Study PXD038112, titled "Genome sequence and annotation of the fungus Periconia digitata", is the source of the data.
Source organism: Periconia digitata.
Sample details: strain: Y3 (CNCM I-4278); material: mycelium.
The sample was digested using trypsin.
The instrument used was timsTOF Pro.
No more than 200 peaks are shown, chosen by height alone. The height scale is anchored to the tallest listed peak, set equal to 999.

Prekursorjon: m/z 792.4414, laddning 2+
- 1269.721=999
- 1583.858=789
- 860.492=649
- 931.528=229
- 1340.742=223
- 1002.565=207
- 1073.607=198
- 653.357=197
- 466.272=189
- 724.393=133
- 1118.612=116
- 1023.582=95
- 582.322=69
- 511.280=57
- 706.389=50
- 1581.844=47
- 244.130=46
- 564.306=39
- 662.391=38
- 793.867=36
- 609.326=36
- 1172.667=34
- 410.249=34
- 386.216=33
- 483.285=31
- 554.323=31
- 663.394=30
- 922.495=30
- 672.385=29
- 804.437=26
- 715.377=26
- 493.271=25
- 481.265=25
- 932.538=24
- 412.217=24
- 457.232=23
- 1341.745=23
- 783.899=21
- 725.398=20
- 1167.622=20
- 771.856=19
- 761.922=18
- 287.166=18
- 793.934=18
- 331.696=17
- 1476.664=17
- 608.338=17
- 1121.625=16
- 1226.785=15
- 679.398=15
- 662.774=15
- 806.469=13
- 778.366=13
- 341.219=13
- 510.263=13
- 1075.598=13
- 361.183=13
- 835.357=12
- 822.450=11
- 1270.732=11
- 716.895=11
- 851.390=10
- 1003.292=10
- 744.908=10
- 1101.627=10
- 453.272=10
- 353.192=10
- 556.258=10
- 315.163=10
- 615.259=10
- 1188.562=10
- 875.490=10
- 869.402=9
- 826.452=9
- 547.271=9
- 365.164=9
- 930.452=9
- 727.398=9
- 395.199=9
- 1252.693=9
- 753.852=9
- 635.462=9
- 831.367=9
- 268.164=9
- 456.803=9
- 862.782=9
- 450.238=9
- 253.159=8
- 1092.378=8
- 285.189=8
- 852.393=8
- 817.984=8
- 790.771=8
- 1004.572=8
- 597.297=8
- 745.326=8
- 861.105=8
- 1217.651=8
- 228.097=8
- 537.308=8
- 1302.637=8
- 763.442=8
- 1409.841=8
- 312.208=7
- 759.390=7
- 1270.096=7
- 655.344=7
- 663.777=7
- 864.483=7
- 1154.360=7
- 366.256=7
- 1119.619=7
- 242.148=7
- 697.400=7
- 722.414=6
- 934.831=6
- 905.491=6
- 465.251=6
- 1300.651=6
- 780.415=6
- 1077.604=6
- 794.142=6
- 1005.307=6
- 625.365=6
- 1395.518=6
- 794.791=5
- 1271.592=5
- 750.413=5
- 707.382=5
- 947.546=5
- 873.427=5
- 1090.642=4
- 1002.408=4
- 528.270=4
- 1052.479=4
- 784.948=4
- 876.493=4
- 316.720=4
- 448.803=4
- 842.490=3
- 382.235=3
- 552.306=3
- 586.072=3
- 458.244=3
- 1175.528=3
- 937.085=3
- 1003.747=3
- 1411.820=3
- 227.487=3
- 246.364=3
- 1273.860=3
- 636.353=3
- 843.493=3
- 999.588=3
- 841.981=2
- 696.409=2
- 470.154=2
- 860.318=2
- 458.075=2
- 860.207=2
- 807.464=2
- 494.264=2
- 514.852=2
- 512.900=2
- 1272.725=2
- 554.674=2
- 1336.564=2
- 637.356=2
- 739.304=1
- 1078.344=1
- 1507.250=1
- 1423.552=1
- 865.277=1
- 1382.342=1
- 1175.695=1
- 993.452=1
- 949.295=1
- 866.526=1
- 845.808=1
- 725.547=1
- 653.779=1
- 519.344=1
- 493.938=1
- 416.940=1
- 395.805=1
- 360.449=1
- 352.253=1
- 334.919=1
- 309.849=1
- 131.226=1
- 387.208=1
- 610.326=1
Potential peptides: {"TAAAPVAAAPTPVPPPR": "99%"}
Modifications: none
Backbone bonds with an ion: 11 of 16
Protein match: HMG box domain-containing protein (PDIGIT_LOCUS12421, A0A9W4UPV2)
Residues: 284-300
Taxon: Periconia digitata
Stretches of unproven order: T1-A2, P12-V13, P14-R17
Explained peaks:
* 466.272 = y4
* 662.391 = y6
* 763.442 = y7
* 860.492 = y8
* 931.528 = y9
* 1002.565 = y10
* 1073.607 = y11
* 537.308 = y11++
* 1172.667 = y12
* 1269.721 = y13
* 1340.742 = y14
* 1411.820 = y15
* 244.130 = b3
* 315.163 = b4
* 412.217 = b5
* 511.280 = b6
* 582.322 = b7
* 653.357 = b8
* 724.393 = b9
* 922.495 = b11
* 1118.612 = b13
* 842.490 = y8-H2O
* 1252.693 = y13-NH3
* 697.400 = y15-H2O++
* 493.271 = b6-H2O
* 564.306 = b7-H2O
* 706.389 = b9-H2O
* 483.285 = a6
* 554.323 = a7
* 625.365 = a8
* 242.148 = VAA internal
* 268.164 = APV internal
* 663.394 = y6 isotope
* 725.398 = b9 isotope
* 843.493 = y8-H2O isotope
* 932.538 = y9 isotope
* 1119.619 = b13 isotope
* 1270.732 = y13 isotope
* 1341.745 = y14 isotope